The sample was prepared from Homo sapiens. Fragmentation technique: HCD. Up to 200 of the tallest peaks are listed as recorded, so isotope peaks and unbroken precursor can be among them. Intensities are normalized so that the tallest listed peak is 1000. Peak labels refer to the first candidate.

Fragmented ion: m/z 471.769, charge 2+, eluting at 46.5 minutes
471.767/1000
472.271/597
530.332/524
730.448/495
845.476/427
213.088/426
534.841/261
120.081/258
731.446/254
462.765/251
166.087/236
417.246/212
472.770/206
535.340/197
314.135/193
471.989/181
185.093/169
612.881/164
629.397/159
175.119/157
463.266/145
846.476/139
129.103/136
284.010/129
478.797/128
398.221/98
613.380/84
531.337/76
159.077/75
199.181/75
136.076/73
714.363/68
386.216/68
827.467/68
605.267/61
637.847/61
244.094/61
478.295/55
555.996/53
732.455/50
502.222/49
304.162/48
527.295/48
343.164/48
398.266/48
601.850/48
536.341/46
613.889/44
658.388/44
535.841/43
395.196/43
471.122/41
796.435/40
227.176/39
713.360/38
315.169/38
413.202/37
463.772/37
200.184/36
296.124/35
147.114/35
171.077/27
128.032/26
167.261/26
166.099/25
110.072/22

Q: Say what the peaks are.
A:
- y1, 175.119
- y2, 304.162
- y3, 417.246
- y4, 530.332
- y5, 629.397
- y6, 730.448
- y7, 845.476
- b2, 213.088
- b3, 314.135
- b4, 413.202
- y7-H2O, 827.467
- b3-H2O, 296.124
- b4-H2O, 395.196
- a2, 185.093
- precursor-H2O++, 462.765
- precursor++, 471.767
- int LI-CO, 199.181
- int LI, 227.176
- precursor-H2O++ 13C, 463.266
- precursor-H2O++ 13C2, 463.772
- precursor++ 13C, 472.271
- precursor++ 13C2, 472.770
- y4 13C, 531.337
- y6 13C, 731.446
- y6 13C2, 732.455
- y7 13C, 846.476

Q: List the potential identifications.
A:
* PDTVLIER (confidence 99%)